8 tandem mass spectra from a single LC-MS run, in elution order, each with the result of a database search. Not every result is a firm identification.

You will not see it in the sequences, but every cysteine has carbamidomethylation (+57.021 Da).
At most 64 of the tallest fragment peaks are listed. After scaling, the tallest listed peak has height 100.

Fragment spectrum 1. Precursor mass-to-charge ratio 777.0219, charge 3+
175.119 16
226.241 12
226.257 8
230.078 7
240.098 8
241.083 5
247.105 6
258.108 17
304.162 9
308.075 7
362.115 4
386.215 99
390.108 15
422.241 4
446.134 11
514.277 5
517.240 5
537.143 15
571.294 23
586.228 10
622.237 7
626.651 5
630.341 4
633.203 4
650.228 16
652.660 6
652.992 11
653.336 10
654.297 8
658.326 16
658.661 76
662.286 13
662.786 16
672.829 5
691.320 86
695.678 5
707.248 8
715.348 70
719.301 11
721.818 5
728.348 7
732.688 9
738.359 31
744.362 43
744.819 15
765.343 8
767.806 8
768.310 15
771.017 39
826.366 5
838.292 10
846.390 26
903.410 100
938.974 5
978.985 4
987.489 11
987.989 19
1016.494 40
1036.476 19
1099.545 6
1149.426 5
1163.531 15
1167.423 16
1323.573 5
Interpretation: EQPPNIHAPATVNAHHGSS(+79.97)ER
Assignment confidence: weak, 50%
Next best: EQPPNIHAPATVNAHHGS(+79.97)SER - weak, 40%
Peak labels under the best match: 691.320 y19³⁺; 744.362 parent-H3PO4³⁺; 771.017 parent-H2O³⁺; 1036.476 y19²⁺; 987.989 y19-H3PO4²⁺ isotope; 258.108 b2; 175.119 y1; 987.489 y19-H3PO4²⁺; 304.162 y2; 240.098 b2-H2O; 654.297 y6-H3PO4; 517.240 y5-H3PO4; 672.829 y13-H3PO4²⁺; 721.818 y13²⁺; 241.083 b2-NH3

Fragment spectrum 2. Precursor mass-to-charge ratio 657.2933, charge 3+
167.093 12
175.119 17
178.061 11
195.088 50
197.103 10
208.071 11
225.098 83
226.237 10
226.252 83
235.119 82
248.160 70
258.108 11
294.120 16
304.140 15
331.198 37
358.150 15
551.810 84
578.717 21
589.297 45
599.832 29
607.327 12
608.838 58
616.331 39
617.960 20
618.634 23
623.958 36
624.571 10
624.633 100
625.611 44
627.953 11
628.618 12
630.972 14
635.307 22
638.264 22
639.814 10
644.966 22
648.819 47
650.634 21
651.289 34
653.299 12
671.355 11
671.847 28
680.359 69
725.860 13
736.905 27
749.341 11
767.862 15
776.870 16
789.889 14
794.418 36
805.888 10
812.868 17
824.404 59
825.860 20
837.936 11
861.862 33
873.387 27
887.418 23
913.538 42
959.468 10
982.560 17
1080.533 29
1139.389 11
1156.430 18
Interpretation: SHS(+79.97)QTFSRPLSSPDDTK
Assignment confidence: strong, 85%
Next best: anything else - very weak, 15%
Modifications: phosphorylation on S3
Calculated monoisotopic mass: 1968.8578 Da
Precursor error: +0.1 ppm
Peak labels: 624.633 parent-H3PO4³⁺; 225.098 b2; 248.160 y2; 824.404 y15-H3PO4²⁺; 651.289 parent-H2O³⁺; 861.862 b15²⁺; 873.387 y15²⁺; 812.868 b15-H3PO4²⁺; 294.120 b3-H3PO4; 789.889 y14²⁺; 725.860 y13²⁺; 749.341 y7; 197.103 a2; 959.468 y9

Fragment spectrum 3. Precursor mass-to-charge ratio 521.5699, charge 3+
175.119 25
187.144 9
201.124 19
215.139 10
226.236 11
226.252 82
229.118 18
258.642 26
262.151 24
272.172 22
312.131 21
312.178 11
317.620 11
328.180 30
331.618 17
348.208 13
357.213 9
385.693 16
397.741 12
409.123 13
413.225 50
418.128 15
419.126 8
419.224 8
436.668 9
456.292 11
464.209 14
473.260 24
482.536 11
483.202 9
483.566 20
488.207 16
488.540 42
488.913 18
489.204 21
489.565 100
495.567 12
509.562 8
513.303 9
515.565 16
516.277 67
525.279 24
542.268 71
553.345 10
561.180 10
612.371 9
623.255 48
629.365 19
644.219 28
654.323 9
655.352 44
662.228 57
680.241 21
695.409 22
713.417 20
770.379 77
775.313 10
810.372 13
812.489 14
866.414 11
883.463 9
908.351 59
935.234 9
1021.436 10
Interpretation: (-17.03)-QRS(+79.97)GSTLDLETHR
Assignment confidence: moderate, 75%
Next best: (-17.03)-QRSGS(+79.97)TLDLETHR - very weak, 20%
Peak labels under the best match: 770.379 y6; 542.268 y4; 908.351 b8; 662.228 b6-H2O; 413.225 y3; 655.352 y5; 328.180 y5²⁺; 175.119 y1; 680.241 b6; 488.913 parent-H3PO4³⁺; 331.618 b6-H2O²⁺; 385.693 y6²⁺; 515.565 parent-H2O³⁺; 810.372 b8-H3PO4; 312.178 y2; 561.180 b5-H2O; 1021.436 b9; 775.313 b7-H2O; 883.463 y7

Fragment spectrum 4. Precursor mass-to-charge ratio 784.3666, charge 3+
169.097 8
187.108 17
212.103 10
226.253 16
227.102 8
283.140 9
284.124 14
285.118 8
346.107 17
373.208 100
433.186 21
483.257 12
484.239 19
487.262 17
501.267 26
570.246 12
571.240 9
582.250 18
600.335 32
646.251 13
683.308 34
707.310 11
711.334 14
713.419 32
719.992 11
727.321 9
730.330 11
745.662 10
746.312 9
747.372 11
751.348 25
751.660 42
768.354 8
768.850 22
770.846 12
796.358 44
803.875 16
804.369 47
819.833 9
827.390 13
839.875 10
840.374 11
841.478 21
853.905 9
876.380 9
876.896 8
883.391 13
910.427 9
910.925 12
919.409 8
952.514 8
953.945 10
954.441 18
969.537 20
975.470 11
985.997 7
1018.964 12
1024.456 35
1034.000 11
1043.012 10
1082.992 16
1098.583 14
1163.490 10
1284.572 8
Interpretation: SVDGTEKPSNS(+79.97)AEQQLVQPEK
Assignment confidence: weak, 40%
Next best: SVDGTEKPS(+79.97)NSAEQQLVQPEK - very weak, 30%; SVDGT(+79.97)EKPSNSAEQQLVQPEK - very weak, 10%; S(+79.97)VDGTEKPSNSAEQQLVQPEK - very weak, 5%
Peak labels under the best match: 373.208 y3; 713.419 y6; 600.335 y5; 501.267 y4; 841.478 y7; 969.537 y8; 484.239 y4-NH3; 187.108 b2; 1082.992 y19²⁺; 284.124 b3-H2O; 1098.583 y9; 827.390 b16-H3PO4²⁺; 483.257 y4-H2O; 770.846 b15-H3PO4²⁺; 1034.000 y19-H3PO4²⁺; 819.833 b15²⁺; 876.380 b16²⁺; 571.240 b6-H2O; 1284.572 b13-H3PO4; 169.097 b2-H2O; 952.514 y8-NH3

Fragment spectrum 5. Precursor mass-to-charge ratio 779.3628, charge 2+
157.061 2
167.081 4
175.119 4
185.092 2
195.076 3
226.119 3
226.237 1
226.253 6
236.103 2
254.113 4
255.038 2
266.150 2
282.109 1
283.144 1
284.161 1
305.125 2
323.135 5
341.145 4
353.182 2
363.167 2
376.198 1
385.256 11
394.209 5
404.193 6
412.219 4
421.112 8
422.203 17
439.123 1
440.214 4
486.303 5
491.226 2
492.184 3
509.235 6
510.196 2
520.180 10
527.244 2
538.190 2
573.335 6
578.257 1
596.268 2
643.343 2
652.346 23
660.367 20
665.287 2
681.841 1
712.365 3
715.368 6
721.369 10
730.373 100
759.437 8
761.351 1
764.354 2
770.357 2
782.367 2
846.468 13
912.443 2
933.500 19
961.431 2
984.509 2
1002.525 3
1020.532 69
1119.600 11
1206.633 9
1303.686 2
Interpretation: SS(+79.97)PSVSSSVSSTPLR
Assignment confidence: strong, 85%
Next best: S(+79.97)SPSVSSSVSSTPLR - very weak, 15%
Modifications: phosphorylation on S2
Calculated monoisotopic mass: 1556.7083 Da
Precursor error: +1.7 ppm
Peak labels under the best match: 730.373 parent-H3PO4²⁺; 1020.532 y10; 652.346 y13²⁺; 660.367 y6; 933.500 y9; 846.468 y8; 1119.600 y11; 385.256 y3; 520.180 b5-H2O; 1206.633 y12; 421.112 b4-H2O; 759.437 y7; 573.335 y5; 486.303 y4; 254.113 b3-H3PO4; 440.214 b5-H3PO4; 167.081 internal-PS-H2O; 175.119 y1; 341.145 b4-H3PO4; 1002.525 y10-H2O; 255.038 b2; 185.092 internal-PS; 527.244 b6-H3PO4; 266.150 internal-PSV-H2O; 1303.686 y13; 538.190 b5; 157.061 b2-H3PO4; 770.357 parent-H2O²⁺; 510.196 a5; 643.343 y6-NH3; 439.123 b4; 284.161 internal-PSV

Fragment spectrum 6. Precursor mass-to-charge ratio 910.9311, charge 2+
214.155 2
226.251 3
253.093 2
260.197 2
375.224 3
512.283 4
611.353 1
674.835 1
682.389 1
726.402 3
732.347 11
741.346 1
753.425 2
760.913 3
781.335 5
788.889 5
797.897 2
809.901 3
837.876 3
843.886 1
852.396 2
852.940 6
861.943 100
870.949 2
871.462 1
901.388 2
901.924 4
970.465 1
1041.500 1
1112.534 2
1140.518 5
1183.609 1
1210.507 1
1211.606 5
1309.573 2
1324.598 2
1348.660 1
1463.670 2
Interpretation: SDS(+79.97)NRETVVAAVHDLK
Assignment confidence: strong, 90%
Next best: SDSNRET(+79.97)VVAAVHDLK - very weak, 5%
Modifications: phosphorylation on S3
Calculated monoisotopic mass: 1819.8466 Da
Precursor error: +0.6 ppm
Peak labels under the best match: 861.943 parent-H3PO4²⁺; 732.347 b14-H3PO4²⁺; 788.889 b15-H3PO4²⁺; 1211.606 b12-H3PO4; 781.335 b14²⁺; 901.924 parent-H2O²⁺; 512.283 y4; 726.402 y13²⁺; 375.224 y3; 760.913 y14-H3PO4²⁺; 809.901 y14²⁺; 837.876 b15²⁺; 260.197 y2; 1309.573 b12; 253.093 internal-HD; 1112.534 b11-H3PO4; 753.425 y7; 970.465 b9-H3PO4; 1348.660 b13-H3PO4; 674.835 b13-H3PO4²⁺; 682.389 y6; 611.353 y5; 1041.500 b10-H3PO4; 1210.507 b11

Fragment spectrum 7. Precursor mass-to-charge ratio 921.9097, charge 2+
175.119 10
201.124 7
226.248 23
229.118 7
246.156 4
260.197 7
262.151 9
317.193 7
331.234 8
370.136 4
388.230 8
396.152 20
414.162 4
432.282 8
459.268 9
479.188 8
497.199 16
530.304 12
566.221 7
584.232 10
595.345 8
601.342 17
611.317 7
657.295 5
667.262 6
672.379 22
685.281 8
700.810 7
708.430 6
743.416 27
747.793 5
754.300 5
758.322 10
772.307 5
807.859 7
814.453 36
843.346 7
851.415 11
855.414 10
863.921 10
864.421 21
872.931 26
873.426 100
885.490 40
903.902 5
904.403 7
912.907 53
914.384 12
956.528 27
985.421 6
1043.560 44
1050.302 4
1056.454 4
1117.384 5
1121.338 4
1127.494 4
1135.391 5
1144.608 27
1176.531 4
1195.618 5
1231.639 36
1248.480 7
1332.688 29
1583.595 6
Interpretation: EVVDSHS(+79.97)DADIYTALK
Assignment confidence: very strong, 98%
Modifications: phosphorylation on S7
Calculated monoisotopic mass: 1841.8084 Da
Precursor error: -1.9 ppm
Peak labels: 912.907 parent-H2O²⁺; 872.931 parent-H3PO4²⁺; 758.322 y13²⁺; 331.234 y3; 595.345 y5; 432.282 y4; 700.810 y12²⁺; 229.118 b2; 1248.480 b11; 807.859 y14²⁺; 201.124 a2; 260.197 y2; 708.430 y6; 1117.384 b10-H2O; 1135.391 b10; 657.295 y11²⁺; 747.793 b13-H2O²⁺

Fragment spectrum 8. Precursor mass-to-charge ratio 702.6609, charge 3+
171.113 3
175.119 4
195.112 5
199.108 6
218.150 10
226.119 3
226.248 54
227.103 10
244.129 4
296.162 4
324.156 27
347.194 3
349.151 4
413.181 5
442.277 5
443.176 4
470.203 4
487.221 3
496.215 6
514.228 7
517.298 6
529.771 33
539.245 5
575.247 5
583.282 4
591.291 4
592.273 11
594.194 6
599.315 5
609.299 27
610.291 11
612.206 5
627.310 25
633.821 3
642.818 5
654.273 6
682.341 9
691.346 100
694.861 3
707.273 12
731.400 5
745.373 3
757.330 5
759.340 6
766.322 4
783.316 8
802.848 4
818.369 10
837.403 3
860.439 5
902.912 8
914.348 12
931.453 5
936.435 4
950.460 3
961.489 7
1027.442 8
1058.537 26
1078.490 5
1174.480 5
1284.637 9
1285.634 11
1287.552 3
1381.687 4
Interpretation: T(+79.97)ASGNTLPPEPTEDVAVEAK
Assignment confidence: weak, 55%
Next best: TAS(+79.97)GNTLPPEPTEDVAVEAK - weak, 40%
Peak labels under the best match: 691.346 y13²⁺; 529.771 y10²⁺; 324.156 internal-PPE; 1058.537 y10; 627.310 b7-H3PO4; 707.273 b7-H2O; 1285.634 y12 isotope; 227.103 internal-PE; 218.150 y2; 1284.637 y12; 682.341 y13-H2O²⁺; 961.489 y9; 514.228 b6-H3PO4; 199.108 internal-PT; 517.298 y5; 594.194 b6-H2O; 195.112 internal-PP; 413.181 b5-H3PO4; 642.818 y12²⁺; 731.400 y7; 860.439 y8; 612.206 b6; 443.176 internal-PTED; 1381.687 y13; 950.460 b10-H3PO4; 347.194 y3; 633.821 y12-H2O²⁺; 171.113 internal-VA

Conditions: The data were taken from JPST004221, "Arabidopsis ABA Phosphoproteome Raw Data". Sample organism: Arabidopsis thaliana. Sample details: strain: Col-0; genotype: wild type; material: root; treatment: abscisic acid (ABA); dose: 50 µM; time: 0 min; extract: phosphopeptide enrichment (HAMMOC). Proteins were cut into peptides with trypsin. Peptides were fragmented with HCD and the spectra were recorded on Q Exactive.